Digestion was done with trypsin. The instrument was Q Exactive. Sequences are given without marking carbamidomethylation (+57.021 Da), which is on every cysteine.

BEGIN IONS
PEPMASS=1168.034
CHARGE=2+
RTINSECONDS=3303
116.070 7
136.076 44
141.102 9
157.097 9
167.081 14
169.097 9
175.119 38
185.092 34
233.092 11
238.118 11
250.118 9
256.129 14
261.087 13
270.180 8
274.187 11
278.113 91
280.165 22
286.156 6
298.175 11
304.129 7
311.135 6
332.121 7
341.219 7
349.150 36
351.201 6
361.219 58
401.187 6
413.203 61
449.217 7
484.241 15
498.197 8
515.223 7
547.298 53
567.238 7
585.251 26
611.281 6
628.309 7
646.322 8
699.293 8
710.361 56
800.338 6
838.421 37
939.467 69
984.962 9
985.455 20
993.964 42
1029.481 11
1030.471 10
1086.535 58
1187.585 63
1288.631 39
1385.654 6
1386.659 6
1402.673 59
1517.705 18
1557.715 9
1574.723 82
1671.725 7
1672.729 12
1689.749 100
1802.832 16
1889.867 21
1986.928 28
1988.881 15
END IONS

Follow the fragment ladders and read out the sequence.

Taking the precursor at m/z 1168.034 with its charge of 2+, we get a neutral mass of 2334.053 Da.

y-ion ladder, read starting at the C-terminus, from H2O plus a proton (19.018):
y1 175.119: +156.101 = R
y2 274.187: +99.068 = V
y3 361.219: +87.032 = S
y4 547.298: +186.079 = W
y5 710.361: +163.063 = Y
y6 838.421: +128.060 = Q
y7 939.467: +101.046 = T
y8 1086.535: +147.068 = F
y9 1187.585: +101.050 = T
y10 1288.631: +101.046 = T
y11 1402.673: +114.042 = N
y12 1517.705: +115.032 = D
y13 1574.723: +57.018 = G
y14 1689.749: +115.026 = D
y15 1802.832: +113.083 = L/I
y16 1889.867: +87.035 = S
y17 1986.928: +97.061 = P
What is left from the last y ion to MH+: 348.13 = a gap (residues unknown)

b-ion ladder, read starting at the N-terminus, from a single proton (1.007):
b2 278.113: +277.106 = a gap that could be N + Y
b3 349.150: +71.037 = A
b ion 646.322: +297.172 = a gap (residues unknown)

The steps fix <gap 277.106>APSLDGDNTTFTQYWSVR, where a mass stands for residues that they leave open. L = Leu or Ile.

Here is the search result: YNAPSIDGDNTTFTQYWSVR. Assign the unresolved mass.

Gap 277.106 -> YN (277.106)
Total: 2334.055 Da calculated, 2334.053 Da from the precursor.

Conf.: 0.99
Peak annotations: 1689.749 [y(14)], 278.113 [b(2)], 1574.723 [y(13)], 939.467 [y(7)], 1187.585 [y(9)], 413.203 [int PSID], 1402.673 [y(11)], 361.219 [y(3)], 1086.535 [y(8)], 710.361 [y(5)], 547.298 [y(4)], 136.076 [imm(Y)], 993.964 [y(17)^2+], 1288.631 [y(10)], 175.119 [y(1)], 838.421 [y(6)], 349.150 [b(3)], 185.092 [int PS], 1986.928 [y(17)], 585.251 [int PSIDGD], 280.165 [int PSI-H2O], 1889.867 [y(16)], 985.455 [y(17)-NH3^2+], 1517.705 [y(12)], 1802.832 [y(15)], 256.129 [int APS], 167.081 [int PS-H2O], 261.087 [b(2)-NH3], 1672.729 [y(14)-NH3], 1029.481 [y(18)^2+], 298.175 [int PSI], 274.187 [y(2)], 238.118 [int APS-H2O], 169.097 [int AP], 984.962 [y(17)-H2O^2+], 157.097 [int PS-CO], 141.102 [int AP-CO], 250.118 [a(2)], 646.322 [b(6)], 628.309 [b(6)-H2O], 1671.725 [y(14)-H2O], 332.121 [b(3)-NH3], 515.223 [b(5)-H2O], 1386.659 [y(11)-NH3 13C], 1385.654 [y(11)-NH3]